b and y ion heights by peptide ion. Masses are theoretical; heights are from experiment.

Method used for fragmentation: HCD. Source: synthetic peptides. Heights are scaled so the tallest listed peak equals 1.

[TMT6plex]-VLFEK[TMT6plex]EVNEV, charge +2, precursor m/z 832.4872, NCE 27
<peaks>
329.239 [0.41] "b1"
361.172 [0.02] "y3"
442.323 [0.25] "b2"
538.349 [0.12] "b5(2+)"
589.391 [0.11] "b3"
602.871 [0.34] "b6(2+)"
652.405 [0.58] "b7(2+)"
709.426 [0.44] "b8(2+)"
718.434 [0.15] "b4"
773.948 [1.00] "b9(2+)"
946.541 [0.13] "y6"
1075.583 [0.09] "y7"
1222.652 [0.15] "y8"
1303.803 [0.04] "b7"
1335.736 [0.22] "y9"
</peaks>

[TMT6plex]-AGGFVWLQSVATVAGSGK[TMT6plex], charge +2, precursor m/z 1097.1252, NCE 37
<peaks>
301.207 [0.21] "b1"
358.229 [0.10] "b2"
376.276 [0.18] "y1"
415.250 [0.25] "b3"
433.297 [0.30] "y2"
520.329 [0.23] "y3"
562.319 [0.93] "b4"
577.351 [0.51] "y4"
648.388 [0.70] "y5"
661.387 [1.00] "b5"
747.456 [0.23] "y6"
847.466 [0.75] "b6"
848.504 [0.41] "y7"
919.541 [0.43] "y8"
960.550 [0.40] "b7"
1018.609 [0.16] "y9"
1088.609 [0.34] "b8"
1105.641 [0.25] "y10"
1175.641 [0.17] "b9"
1233.700 [0.18] "y11"
1274.709 [0.09] "b10"
1345.747 [0.08] "b11"
1346.784 [0.17] "y12"
1446.794 [0.04] "b12"
1532.863 [0.08] "y13"
</peaks>

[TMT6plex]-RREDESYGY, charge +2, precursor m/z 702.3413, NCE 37
<peaks>
182.081 [0.14] "y1"
239.103 [0.18] "y2"
386.271 [0.07] "b1"
393.725 [1.00] "b4(2+)"
402.166 [0.06] "y3"
458.246 [0.25] "b5(2+)"
501.762 [0.10] "b6(2+)"
542.372 [0.06] "b2"
583.294 [0.10] "b7(2+)"
611.804 [0.24] "b8(2+)"
786.442 [0.08] "b4"
1018.411 [0.11] "y8"
</peaks>

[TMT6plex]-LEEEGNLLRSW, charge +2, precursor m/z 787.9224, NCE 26
<peaks>
205.097 [0.06] "y1"
292.129 [0.16] "y2"
343.254 [0.32] "b1"
448.230 [0.08] "y3"
472.297 [0.32] "b2"
561.314 [0.08] "y4"
601.339 [0.31] "b3"
642.361 [1.00] "b9(2+)"
674.398 [0.07] "y5"
685.878 [0.46] "b10(2+)"
730.382 [0.41] "b4"
845.463 [0.44] "y7"
901.446 [0.25] "b6"
974.505 [0.26] "y8"
1014.531 [0.25] "b7"
1103.548 [0.25] "y9"
1127.615 [0.18] "b8"
1232.591 [0.33] "y10"
</peaks>

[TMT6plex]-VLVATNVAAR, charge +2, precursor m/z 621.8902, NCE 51
<peaks>
175.119 [1.00] "y1"
246.156 [0.13] "y2"
317.193 [0.17] "y3"
329.239 [0.89] "b1"
416.262 [0.08] "y4"
442.323 [0.87] "b2"
530.305 [0.06] "y5"
541.391 [0.64] "b3"
612.428 [0.44] "b4"
631.352 [0.04] "y6"
702.389 [0.06] "y7"
713.476 [0.15] "b5"
801.458 [0.05] "y8"
827.519 [0.12] "b6"
914.542 [0.04] "y9"
</peaks>

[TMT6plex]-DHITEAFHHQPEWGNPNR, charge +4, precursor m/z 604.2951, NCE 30
<peaks>
175.119 [0.61] "y1"
241.632 [0.21] "b2(2+)"
298.174 [0.15] "b3(2+)"
345.197 [0.39] "b1"
348.698 [0.29] "b4(2+)"
386.215 [0.27] "y3"
413.219 [0.13] "b5(2+)"
439.889 [0.11] "b9(3+)"
448.737 [0.20] "b6(2+)"
482.256 [1.00] "b2"
482.576 [0.19] "b10(3+)"
485.230 [0.20] "y8(2+)"
500.258 [0.12] "y4"
557.279 [0.32] "y5"
557.941 [0.17] "b12(3+)"
590.801 [0.21] "b8(2+)"
595.340 [0.32] "b3"
659.331 [0.24] "b9(2+)"
686.319 [0.11] "y11(2+)"
723.360 [0.29] "b10(2+)"
743.358 [0.35] "y6"
795.371 [0.08] "y13(2+)"
836.407 [0.08] "b12(2+)"
859.893 [0.09] "y14(2+)"
872.401 [0.07] "y7"
910.417 [0.17] "y15(2+)"
969.454 [0.54] "y8"
1043.536 [0.13] "b7"
1097.512 [0.09] "y9"
1180.595 [0.08] "b8"
</peaks>

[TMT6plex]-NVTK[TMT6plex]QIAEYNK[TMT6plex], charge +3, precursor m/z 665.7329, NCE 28
<peaks>
344.213 [0.16] "b1"
376.276 [0.15] "y1"
443.282 [0.12] "b2"
451.297 [0.24] "b4(2+)"
490.319 [0.17] "y2"
515.326 [0.58] "b5(2+)"
544.329 [0.04] "b3"
571.869 [1.00] "b6(2+)"
607.387 [0.56] "b7(2+)"
653.382 [0.21] "y3"
671.908 [0.43] "b8(2+)"
726.435 [0.05] "y8(2+)"
753.440 [0.11] "b9(2+)"
776.959 [0.11] "y9(2+)"
782.425 [0.13] "y4"
810.461 [0.05] "b10(2+)"
826.493 [0.07] "y10(2+)"
853.462 [0.24] "y5"
966.546 [0.04] "y6"
1094.604 [0.02] "y7"
</peaks>

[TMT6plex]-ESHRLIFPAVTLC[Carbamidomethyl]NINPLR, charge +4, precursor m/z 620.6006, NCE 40
<peaks>
175.119 [0.39] "y1"
288.203 [0.04] "y2"
359.213 [0.05] "b1"
370.206 [0.09] "b4(2+)"
371.552 [0.03] "b7(3+)"
385.256 [0.30] "y3"
426.748 [0.08] "b5(2+)"
446.245 [0.03] "b2"
483.290 [0.18] "b6(2+)"
494.287 [0.03] "b11(3+)"
499.299 [0.31] "y4"
556.824 [0.49] "b7(2+)"
605.351 [0.35] "b8(2+)"
612.383 [0.21] "y5"
640.869 [1.00] "b9(2+)"
690.404 [0.40] "b10(2+)"
726.426 [0.31] "y6"
740.927 [0.22] "b11(2+)"
797.469 [0.06] "b12(2+)"
886.456 [0.41] "y7"
934.506 [0.05] "b14(2+)"
965.573 [0.04] "b6"
999.540 [0.12] "y8"
1100.588 [0.08] "y9"
1112.641 [0.06] "b7"
1280.731 [0.05] "b9"
</peaks>

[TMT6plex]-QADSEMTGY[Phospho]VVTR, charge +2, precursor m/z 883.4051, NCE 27
<peaks>
175.119 [0.25] "y1"
276.167 [0.16] "y2"
358.229 [0.32] "b1"
375.235 [0.07] "y3"
429.266 [0.17] "b2"
544.293 [1.00] "b3"
631.325 [0.07] "b4"
717.333 [0.03] "y5"
760.367 [0.18] "b5"
774.355 [0.07] "y6"
875.402 [0.34] "y7"
891.408 [0.12] "b6"
992.456 [0.08] "b7"
1006.443 [0.15] "y8"
1135.485 [0.03] "y9"
1222.517 [0.36] "y10"
1292.507 [0.04] "b9"
1337.544 [0.04] "y11"
1391.575 [0.03] "b10"
1408.581 [0.07] "y12"
1490.644 [0.06] "b11"
</peaks>

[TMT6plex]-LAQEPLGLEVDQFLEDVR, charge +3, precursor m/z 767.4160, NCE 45
<peaks>
175.119 [0.36] "y1"
274.187 [0.86] "y2"
343.254 [0.27] "b1"
389.214 [0.09] "y3"
414.291 [0.37] "b2"
518.257 [0.04] "y4"
542.350 [0.52] "b3"
631.341 [0.07] "y5"
671.393 [1.00] "b4"
768.445 [0.10] "b5"
778.409 [0.07] "y6"
881.529 [0.11] "b6"
906.468 [0.09] "y7"
938.551 [0.25] "b7"
1021.495 [0.08] "y8"
1051.635 [0.02] "b8"
1120.563 [0.04] "y9"
1180.677 [0.02] "b9"
1249.606 [0.01] "y10"
</peaks>

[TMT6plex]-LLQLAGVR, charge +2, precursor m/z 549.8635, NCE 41
<peaks>
175.119 [0.80] "y1"
274.187 [0.04] "y2"
331.209 [0.09] "y3"
343.254 [0.55] "b1"
402.246 [0.14] "y4"
456.338 [0.44] "b2"
515.330 [0.14] "y5"
584.397 [1.00] "b3"
643.389 [0.18] "y6"
697.481 [0.46] "b4"
756.473 [0.47] "y7"
768.518 [0.27] "b5"
825.540 [0.50] "b6"
</peaks>

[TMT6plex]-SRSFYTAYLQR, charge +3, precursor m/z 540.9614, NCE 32
<peaks>
175.119 [0.69] "y1"
237.155 [0.19] "b2(2+)"
280.671 [0.08] "b3(2+)"
290.166 [0.03] "y4(2+)"
303.178 [0.11] "y2"
317.202 [0.02] "b1"
354.206 [0.04] "b4(2+)"
416.262 [0.25] "y3"
435.737 [0.09] "b5(2+)"
486.261 [0.17] "b6(2+)"
521.780 [0.60] "b7(2+)"
579.325 [0.49] "y4"
603.311 [1.00] "b8(2+)"
650.362 [0.61] "y5"
652.841 [0.02] "y10(2+)"
659.853 [0.45] "b9(2+)"
707.404 [0.06] "b4"
723.883 [0.28] "b10(2+)"
751.410 [0.60] "y6"
870.467 [0.04] "b5"
914.473 [0.16] "y7"
971.515 [0.03] "b6"
1042.552 [0.14] "b7"
1061.542 [0.05] "y8"
1148.573 [0.09] "y9"
1205.615 [0.10] "b8"
1318.699 [0.03] "b9"
</peaks>

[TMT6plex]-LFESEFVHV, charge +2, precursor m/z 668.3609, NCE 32
<peaks>
255.145 [1.00] "y2"
343.254 [0.11] "b1"
354.214 [0.07] "y3"
490.323 [0.04] "b2"
501.282 [0.03] "y4"
609.821 [0.22] "b8(2+)"
706.397 [0.06] "b4"
835.440 [0.44] "b5"
982.508 [0.66] "b6"
1081.577 [0.64] "b7"
</peaks>

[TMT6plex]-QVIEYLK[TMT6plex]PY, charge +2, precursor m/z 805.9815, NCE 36
<peaks>
279.134 [0.10] "y2"
358.229 [0.64] "b1"
457.297 [0.52] "b2"
570.381 [0.32] "b3"
636.392 [0.23] "y3"
666.918 [1.00] "b7(2+)"
699.424 [0.56] "b4"
715.445 [0.03] "b8(2+)"
749.476 [0.12] "y4"
862.487 [0.50] "b5"
912.539 [0.14] "y5"
975.571 [0.44] "b6"
1041.582 [0.13] "y6"
1154.666 [0.12] "y7"
1253.734 [0.09] "y8"
1332.829 [0.02] "b7"
</peaks>